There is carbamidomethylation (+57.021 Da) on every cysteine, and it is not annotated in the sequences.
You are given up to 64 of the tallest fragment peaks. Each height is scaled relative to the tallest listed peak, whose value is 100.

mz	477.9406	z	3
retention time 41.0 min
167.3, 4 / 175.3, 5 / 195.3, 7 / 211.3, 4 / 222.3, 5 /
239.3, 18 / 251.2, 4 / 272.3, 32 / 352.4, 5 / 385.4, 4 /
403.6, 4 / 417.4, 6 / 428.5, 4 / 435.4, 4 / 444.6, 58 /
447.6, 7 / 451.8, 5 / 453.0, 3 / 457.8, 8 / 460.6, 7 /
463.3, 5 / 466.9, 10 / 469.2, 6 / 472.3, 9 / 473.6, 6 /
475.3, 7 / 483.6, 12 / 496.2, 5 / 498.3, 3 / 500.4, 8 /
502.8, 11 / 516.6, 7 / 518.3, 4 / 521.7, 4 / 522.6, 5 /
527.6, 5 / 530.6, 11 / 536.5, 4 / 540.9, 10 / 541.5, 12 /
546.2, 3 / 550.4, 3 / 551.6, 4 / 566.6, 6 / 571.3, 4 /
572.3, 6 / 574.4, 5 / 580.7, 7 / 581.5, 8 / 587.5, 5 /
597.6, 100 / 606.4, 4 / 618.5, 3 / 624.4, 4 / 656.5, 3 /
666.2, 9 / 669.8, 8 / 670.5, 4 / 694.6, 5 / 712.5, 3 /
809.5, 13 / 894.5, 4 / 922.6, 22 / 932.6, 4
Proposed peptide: THLDRPLVVEPR
Confidence: secure
Modifications: none
Molecular formula: C63H106N20O18
Calculated mass: 1430.7994 Da
Bond coverage: 11 of 11
Protein's organism: Pogona vitticeps
Order not fixed by the main ion series: none
Interpreted peaks: 175.3 is y(1); 211.3 is a(2); 239.3 is b(2); 272.3 is y(2); 352.4 is b(3); 417.4 is b(7)++; 444.6 is y(11)+++; 466.9 is b(8)++; 472.3 is precursor-H2O+++; 483.6 is y(8)++; 500.4 is y(4); 516.6 is b(9)++; 540.9 is y(9)++; 597.6 is y(10)++; 606.4 is b(5)-NH3; 666.2 is y(11)++; 712.5 is y(6); 809.5 is y(7); 932.6 is b(8)

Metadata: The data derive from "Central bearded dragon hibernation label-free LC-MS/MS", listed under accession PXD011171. Sample origin: Pogona vitticeps. Protease: trypsin. The experiment used Orbitrap Fusion Lumos as its mass spectrometer. Fragment m/z values are accurate only to about 0.5.